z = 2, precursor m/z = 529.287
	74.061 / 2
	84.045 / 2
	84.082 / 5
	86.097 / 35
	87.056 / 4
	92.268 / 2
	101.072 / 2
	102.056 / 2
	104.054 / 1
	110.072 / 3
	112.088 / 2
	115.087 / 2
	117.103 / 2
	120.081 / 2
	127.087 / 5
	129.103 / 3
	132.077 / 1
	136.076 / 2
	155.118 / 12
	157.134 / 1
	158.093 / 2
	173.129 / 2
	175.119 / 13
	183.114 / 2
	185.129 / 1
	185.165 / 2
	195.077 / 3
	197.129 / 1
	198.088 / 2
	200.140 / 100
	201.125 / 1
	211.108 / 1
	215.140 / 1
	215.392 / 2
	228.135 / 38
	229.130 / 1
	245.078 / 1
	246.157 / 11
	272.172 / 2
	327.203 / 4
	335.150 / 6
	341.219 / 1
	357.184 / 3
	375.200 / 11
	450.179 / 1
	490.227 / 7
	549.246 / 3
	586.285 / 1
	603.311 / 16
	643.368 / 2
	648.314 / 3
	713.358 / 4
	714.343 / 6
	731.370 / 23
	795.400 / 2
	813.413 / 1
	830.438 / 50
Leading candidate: [+57.0215]-GIVQLDEAR [0.65]
Peak assignments:
84.045 Imm-E-H2O
86.097 Imm-L/I
87.056 a1
101.072 Imm-Q
102.056 Imm-E
112.088 Imm-R-NH3
158.093 y1-NH3
175.119 y1
200.140 a2
228.135 b2
229.130 y2-NH3
245.078 int(DE)
246.157 y2
327.203 b3
341.219 int(IVQ)
375.200 y3
490.227 y4
586.285 y5-NH3
603.311 y5
713.358 y6-H2O
714.343 y6-NH3
731.370 y6
813.413 y7-NH3
830.438 y7

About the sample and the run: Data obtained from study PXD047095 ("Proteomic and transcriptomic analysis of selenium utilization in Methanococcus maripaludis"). Species of origin: Methanococcus maripaludis. Sample details: strain: JJ (DSM 2067); genome: CP026606; material: cells; medium: McSe medium. Digested with trypsin. The fragmentation method was HCD, and the measurements were made on Q Exactive.